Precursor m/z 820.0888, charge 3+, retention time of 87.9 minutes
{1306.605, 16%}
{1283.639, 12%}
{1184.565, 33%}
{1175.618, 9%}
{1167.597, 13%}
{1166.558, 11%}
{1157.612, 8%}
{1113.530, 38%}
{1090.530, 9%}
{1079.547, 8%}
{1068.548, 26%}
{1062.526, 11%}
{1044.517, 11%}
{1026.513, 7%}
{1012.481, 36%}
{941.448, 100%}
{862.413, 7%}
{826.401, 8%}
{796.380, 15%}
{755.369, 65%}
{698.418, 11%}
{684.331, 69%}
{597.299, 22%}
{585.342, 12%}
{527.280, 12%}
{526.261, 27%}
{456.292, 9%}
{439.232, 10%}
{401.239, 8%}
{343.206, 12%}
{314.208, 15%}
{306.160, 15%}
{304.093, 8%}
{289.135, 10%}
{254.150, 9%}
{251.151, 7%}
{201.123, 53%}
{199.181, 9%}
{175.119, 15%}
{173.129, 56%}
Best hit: SILSSGLSTSELVATAWASASTYR
How sure: high, 99%
Competing matches: none close
Modified residues: none
Elemental formula: C107H172N28O38
Calculated monoisotopic mass: 2457.2387 Da
Error: +2.4 ppm
Backbone bonds with an ion: 15 of 23
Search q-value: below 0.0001
Neutral mass: 2457.245 Da
Order taken from the database: S1-I2, S5-E11, T22-Y23
Fragment annotation:
175.12: y1 +R
439.23: y3 +TY
526.26: y4 +S
597.30: y5 +A
684.33: y6 +S
755.37: y7 +A
941.45: y8 +W
1012.48: y9 +A
1113.53: y10 +T
1184.57: y11 +A
1283.64: y12 +V
201.12: b2 +SI
314.21: b3 +L
401.24: b4 +S
1062.53: b11
1175.62: b12 +L
1166.56: y11-H2O
527.28: b6-H2O
1044.52: b11-H2O
1157.61: b12-H2O
173.13: a2

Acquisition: Organism of origin: Maribacter sp. MAR_2009_72. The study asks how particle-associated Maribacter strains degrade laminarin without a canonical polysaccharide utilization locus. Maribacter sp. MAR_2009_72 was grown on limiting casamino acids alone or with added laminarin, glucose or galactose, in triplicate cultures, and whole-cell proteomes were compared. Experimental condition: strain: MAR_2009_72 (DSM 29384); material: cells; medium: HaHa_100V with 0.3 g/L casamino acids; treatment: galactose; dose: 2 g/L; time: harvest at OD600 0.25. Digestion enzyme: trypsin. Spectra were recorded on Q Exactive HF using HCD fragmentation.